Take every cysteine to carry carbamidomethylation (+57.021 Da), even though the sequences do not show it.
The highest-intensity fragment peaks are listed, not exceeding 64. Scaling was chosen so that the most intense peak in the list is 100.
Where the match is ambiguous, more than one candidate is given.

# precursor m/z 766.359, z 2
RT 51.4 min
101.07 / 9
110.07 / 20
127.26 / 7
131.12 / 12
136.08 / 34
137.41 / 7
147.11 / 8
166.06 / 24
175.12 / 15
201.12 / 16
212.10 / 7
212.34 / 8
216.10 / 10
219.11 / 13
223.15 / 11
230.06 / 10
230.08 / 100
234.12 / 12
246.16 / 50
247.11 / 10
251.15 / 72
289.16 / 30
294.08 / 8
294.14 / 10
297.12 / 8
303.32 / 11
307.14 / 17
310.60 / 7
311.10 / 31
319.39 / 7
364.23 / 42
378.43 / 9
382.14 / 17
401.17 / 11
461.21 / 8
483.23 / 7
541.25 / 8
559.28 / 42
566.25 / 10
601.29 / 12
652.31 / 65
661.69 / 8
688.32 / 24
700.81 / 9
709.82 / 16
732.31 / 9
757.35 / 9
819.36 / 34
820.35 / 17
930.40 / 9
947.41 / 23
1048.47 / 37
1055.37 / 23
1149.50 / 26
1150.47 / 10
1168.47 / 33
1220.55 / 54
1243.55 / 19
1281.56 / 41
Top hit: IHLLSTSDNEDCK
Match probability: 99%
Molecular formula: C62H102N18O25S; Bond coverage: 5 of 12; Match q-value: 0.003; Order taken from the database: L4-D11
Ion assignments:
* 110.07 = immonium H
* 147.11 = y1+
* 223.15 = a2+
* 251.15 = b2+
* 307.14 = y2+
* 364.23 = b3+
* 700.81 = y12-H2O++
* 709.82 = y12++
* 757.35 = p-H2O++
* 1150.47 = y10-H2O+
* 1168.47 = y10+
* 1281.56 = y11+

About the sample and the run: Proteins were proteolysed with trypsin. The data were collected using HCD fragmentation.